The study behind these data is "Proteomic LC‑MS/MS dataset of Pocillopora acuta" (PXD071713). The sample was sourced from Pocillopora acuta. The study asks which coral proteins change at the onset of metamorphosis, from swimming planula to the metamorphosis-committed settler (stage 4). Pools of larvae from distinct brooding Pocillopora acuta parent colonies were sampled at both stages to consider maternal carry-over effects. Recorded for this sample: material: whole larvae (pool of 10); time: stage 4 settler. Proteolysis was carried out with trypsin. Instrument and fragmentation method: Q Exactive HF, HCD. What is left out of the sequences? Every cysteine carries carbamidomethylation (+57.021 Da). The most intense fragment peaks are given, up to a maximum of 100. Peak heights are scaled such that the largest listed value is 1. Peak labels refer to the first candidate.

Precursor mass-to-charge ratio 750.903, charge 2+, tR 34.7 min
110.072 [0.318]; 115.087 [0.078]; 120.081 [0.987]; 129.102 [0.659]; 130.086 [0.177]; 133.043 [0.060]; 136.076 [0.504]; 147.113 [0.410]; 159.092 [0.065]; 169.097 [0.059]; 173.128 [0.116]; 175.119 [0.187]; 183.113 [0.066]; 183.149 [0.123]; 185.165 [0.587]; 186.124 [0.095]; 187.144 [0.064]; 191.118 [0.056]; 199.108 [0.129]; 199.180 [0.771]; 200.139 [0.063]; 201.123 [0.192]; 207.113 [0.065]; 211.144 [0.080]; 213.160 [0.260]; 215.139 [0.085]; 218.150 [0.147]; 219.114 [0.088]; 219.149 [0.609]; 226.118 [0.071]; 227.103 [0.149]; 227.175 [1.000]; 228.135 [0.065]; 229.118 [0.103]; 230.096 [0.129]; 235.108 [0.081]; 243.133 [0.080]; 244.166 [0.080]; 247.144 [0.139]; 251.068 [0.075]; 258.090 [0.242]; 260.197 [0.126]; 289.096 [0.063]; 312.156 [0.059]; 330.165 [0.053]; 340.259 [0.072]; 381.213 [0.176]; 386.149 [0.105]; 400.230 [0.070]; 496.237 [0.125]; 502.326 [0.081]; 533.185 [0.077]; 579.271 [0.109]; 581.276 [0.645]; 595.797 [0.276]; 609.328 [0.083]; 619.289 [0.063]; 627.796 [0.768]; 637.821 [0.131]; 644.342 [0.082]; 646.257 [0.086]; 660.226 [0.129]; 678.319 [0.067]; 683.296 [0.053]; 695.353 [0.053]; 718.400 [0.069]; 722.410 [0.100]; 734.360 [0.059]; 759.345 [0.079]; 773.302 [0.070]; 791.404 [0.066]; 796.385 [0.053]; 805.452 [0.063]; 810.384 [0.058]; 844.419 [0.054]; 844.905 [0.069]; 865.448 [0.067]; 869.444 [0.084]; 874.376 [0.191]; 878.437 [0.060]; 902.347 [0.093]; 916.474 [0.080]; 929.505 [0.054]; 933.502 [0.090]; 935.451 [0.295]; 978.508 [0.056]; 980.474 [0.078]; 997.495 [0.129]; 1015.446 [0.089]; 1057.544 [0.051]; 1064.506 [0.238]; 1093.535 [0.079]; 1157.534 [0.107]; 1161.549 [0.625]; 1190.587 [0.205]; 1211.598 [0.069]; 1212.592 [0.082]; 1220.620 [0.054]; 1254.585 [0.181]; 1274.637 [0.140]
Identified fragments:
147.113  y1 +K
260.197  y2 +L
502.326  y4 +IE
718.400  y6 +TD
878.437  y7 +C
935.451  y8 +G
1064.506  y9 +E
1161.549  y10 +P
581.276  y10++
1274.637  y11 +L
637.821  y11++
227.175  b2 +II
340.259  b3 +L
129.102  y1-H2O
130.086  y1-NH3
199.180  a2
312.156  int TDI-H2O
330.165  int TDI
133.043  immonium C(cam)
Best candidate: IILPEGCTDIELK (prob. 0.99)
Chemical formula: C66H113N15O22S; Monoisotopic mass: 1499.7905 Da; Matched intensity: 34%; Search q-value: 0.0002; Neutral mass: 1499.791 Da
Likely also present: FVPCQM(+15.99)LLDYAK, charge 2, m/z 750.87; its peaks: y2 218.150, b2 247.144, y3 381.213, y5 609.328, y6 722.410, y7 869.444, y9 1157.534, y10 1254.585